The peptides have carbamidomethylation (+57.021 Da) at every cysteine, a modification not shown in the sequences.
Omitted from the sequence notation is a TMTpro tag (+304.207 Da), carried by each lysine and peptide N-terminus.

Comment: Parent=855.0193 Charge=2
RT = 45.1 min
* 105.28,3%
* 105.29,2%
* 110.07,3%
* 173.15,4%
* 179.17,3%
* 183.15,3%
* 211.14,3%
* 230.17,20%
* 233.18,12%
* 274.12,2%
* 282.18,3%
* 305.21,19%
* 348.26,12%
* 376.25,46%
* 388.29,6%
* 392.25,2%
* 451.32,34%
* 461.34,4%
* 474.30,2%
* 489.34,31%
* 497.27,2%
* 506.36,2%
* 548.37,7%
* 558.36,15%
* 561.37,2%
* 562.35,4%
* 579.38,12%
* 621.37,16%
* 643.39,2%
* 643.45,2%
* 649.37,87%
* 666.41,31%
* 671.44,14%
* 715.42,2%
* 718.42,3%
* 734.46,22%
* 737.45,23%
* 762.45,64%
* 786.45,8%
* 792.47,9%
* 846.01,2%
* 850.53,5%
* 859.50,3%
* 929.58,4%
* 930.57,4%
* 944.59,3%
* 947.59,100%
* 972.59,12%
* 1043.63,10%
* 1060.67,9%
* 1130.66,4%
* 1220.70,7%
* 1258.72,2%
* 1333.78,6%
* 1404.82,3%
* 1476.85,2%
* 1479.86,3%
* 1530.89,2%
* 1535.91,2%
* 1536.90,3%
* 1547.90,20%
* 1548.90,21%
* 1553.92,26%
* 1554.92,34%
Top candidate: ALCIPLASQK
Confidence: secure, 99%
Elemental formula: C64[13C]14H135N15[15N]4O20S
Calculated mass: 1708.0203 Da
Precursor mass error: +2.2 ppm
Cleavages seen: 9 of 9
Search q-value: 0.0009
Species: Homo sapiens
Measured neutral mass: 1708.024 Da
Order taken from the database: none
Peaks accounted for:
- 183.15: IP-CO internal
- 211.14: IP internal
- 274.12: LC internal
- 282.18: PLA internal
- 305.21: whole tag
- 348.26: a1
- 376.25: b1
- 451.32: y1
- 461.34: a2
- 474.30: y6^2
- 489.34: b2
- 497.27: PLASQ internal
- 561.37: y2-H2O
- 562.35: y2-NH3
- 579.38: y2
- 621.37: a3
- 649.37: b3
- 666.41: y3
- 734.46: a4
- 737.45: y4
- 762.45: b4
- 846.01: parent-H2O^2
- 850.53: y5
- 859.50: b5
- 929.58: y6-H2O
- 930.57: y6-NH3
- 944.59: a6
- 947.59: y6
- 972.59: b6
- 1043.63: b7
- 1060.67: y7
- 1130.66: b8
- 1220.70: y8
- 1258.72: b9
- 1333.78: y9

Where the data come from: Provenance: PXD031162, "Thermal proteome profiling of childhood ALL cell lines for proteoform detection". The sample was prepared from Homo sapiens. enzyme=trypsin. Setup: Q Exactive HF, HCD.